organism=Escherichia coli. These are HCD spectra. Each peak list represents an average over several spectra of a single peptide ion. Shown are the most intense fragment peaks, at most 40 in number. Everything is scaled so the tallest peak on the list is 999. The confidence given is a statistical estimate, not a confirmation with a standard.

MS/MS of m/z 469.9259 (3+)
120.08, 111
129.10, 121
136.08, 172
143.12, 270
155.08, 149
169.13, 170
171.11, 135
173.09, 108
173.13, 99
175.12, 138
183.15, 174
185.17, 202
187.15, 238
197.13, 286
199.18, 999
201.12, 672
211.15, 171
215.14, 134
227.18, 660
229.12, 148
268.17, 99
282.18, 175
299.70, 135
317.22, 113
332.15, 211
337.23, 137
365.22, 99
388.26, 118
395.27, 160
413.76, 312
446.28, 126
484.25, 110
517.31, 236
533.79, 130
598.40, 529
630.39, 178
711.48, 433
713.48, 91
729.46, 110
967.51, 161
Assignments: 175.12: y(1), 967.51: y(7), 484.25: y(7)++, 533.79: y(8)++, 229.12: b(2), 201.12: a(2), 136.08: Y immonium
Top candidate: DLIVDSYIKWR
Chance of being right: 90%
Could also be: none found
Calculated monoisotopic mass: 1406.7558 Da; Cleavages seen: 4 of 10; From protein: Modulator of FtsH protease HflC (hflC, P0ABC3); Protein positions: 86-96; Species: Escherichia coli